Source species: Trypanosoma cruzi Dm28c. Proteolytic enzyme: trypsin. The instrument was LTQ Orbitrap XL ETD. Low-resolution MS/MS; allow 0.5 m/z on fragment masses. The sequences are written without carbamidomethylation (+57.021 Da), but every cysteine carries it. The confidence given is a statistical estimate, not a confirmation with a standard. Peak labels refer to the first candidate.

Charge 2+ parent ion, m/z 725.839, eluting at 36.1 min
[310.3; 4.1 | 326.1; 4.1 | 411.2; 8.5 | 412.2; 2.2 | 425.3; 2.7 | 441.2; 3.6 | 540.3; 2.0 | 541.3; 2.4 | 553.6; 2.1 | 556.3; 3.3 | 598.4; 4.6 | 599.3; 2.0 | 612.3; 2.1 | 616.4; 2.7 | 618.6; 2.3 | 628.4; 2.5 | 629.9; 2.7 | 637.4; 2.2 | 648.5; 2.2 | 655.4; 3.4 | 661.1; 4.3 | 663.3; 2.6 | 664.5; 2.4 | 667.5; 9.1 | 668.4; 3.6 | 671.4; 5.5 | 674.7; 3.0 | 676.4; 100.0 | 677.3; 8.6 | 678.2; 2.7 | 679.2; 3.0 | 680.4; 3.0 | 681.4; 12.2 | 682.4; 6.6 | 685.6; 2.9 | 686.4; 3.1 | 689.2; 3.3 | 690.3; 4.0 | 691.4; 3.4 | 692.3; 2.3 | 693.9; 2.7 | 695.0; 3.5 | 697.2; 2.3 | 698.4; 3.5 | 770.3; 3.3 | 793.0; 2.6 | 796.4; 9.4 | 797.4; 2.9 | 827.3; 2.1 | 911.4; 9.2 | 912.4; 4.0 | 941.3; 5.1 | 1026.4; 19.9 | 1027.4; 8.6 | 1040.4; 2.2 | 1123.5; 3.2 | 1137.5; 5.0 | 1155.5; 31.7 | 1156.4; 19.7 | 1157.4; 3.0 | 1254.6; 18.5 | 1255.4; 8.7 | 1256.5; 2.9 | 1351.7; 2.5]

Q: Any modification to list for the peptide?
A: No.

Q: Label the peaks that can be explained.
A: y2 = 310.3 | y3 = 411.2 | y3 iso1 = 412.2 | b4 = 425.3 | b5 = 540.3 | b6 = 655.4 | y6-H2O = 663.3 | y12-H2O++ = 667.5 | y12++ = 676.4 | y6 = 681.4 | y6 iso1 = 682.4 | b7 = 770.3 | y7 = 796.4 | y7 iso1 = 797.4 | b8 = 827.3 | y8 = 911.4 | y8 iso1 = 912.4 | b9 = 941.3 | y9 = 1026.4 | y9 iso1 = 1027.4 | b10 = 1040.4 | b11-H2O = 1123.5 | y10-H2O = 1137.5 | y10 = 1155.5 | y10 iso1 = 1156.4 | y11 = 1254.6 | y11 iso1 = 1255.4 | y12 = 1351.7

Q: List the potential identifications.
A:
* VPVEDDDGNVTYK, 99%

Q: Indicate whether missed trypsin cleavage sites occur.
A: No missed cleavages.

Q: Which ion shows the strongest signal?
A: m/z 676.4 is y12++: the last 12 residues (PVEDDDGNVTYK), charge 2+.